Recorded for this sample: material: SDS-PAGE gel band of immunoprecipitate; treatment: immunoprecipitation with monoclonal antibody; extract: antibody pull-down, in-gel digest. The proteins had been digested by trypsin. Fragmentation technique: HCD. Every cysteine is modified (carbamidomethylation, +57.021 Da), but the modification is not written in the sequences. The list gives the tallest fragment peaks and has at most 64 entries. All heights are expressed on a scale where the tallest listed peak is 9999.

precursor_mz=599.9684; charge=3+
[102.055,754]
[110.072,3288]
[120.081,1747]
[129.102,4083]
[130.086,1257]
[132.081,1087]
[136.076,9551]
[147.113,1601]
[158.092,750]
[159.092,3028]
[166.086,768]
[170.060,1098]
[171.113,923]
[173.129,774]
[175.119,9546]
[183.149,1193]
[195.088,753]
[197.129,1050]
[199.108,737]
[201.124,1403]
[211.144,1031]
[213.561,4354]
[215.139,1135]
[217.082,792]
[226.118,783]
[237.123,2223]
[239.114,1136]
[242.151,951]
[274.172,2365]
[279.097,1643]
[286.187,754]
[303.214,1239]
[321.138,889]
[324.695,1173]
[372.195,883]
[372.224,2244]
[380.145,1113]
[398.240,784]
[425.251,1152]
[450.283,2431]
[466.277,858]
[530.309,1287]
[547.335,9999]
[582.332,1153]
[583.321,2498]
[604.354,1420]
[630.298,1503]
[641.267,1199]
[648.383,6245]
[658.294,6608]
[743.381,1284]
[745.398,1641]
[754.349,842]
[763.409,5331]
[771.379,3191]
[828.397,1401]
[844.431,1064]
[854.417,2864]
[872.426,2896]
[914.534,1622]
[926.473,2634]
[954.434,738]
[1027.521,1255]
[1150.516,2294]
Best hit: WGREEITYDTPFKR (0.99)
Modifications: none | Mass error: -0.7 ppm | Matched intensity: 69% | From protein: Galectin-8 (LGALS8, O00214) | Residues: 86-99 | Taxon: Homo sapiens | Measured neutral mass: 1796.883 Da | Order not shown by the fragments: W1-E5
Peak annotations:
[102.055,754] Imm-E
[110.072,3288] none
[120.081,1747] Imm-F
[129.102,4083] none
[130.086,1257] none
[132.081,1087] none
[136.076,9551] Imm-Y
[147.113,1601] none
[158.092,750] y1-NH3
[159.092,3028] Imm-W
[166.086,768] none
[170.060,1098] none
[171.113,923] int(TP-CO)
[173.129,774] none
[175.119,9546] y1
[183.149,1193] none
[195.088,753] none
[197.129,1050] int(IT-H2O)
[199.108,737] int(TP)
[201.124,1403] none
[211.144,1031] none
[213.561,4354] none
[215.139,1135] int(IT)
[217.082,792] int(DT)
[226.118,783] none
[237.123,2223] none
[239.114,1136] none
[242.151,951] none
[274.172,2365] y4++
[279.097,1643] int(YD)
[286.187,754] y2-NH3
[303.214,1239] y2
[321.138,889] b5-NH3++
[324.695,1173] y5++
[372.195,883] none
[372.224,2244] none
[380.145,1113] int(TYD)
[398.240,784] none
[425.251,1152] none
[450.283,2431] y3
[466.277,858] none
[530.309,1287] y4-NH3
[547.335,9999] y4
[582.332,1153] none
[583.321,2498] none
[604.354,1420] none
[630.298,1503] a5
[641.267,1199] b5-NH3
[648.383,6245] y5
[658.294,6608] b5
[743.381,1284] a6
[745.398,1641] y6-H2O
[754.349,842] b6-NH3
[763.409,5331] y6
[771.379,3191] b6
[828.397,1401] none
[844.431,1064] a7
[854.417,2864] b7-H2O
[872.426,2896] b7
[914.534,1622] none
[926.473,2634] y7
[954.434,738] none
[1027.521,1255] y8
[1150.516,2294] b9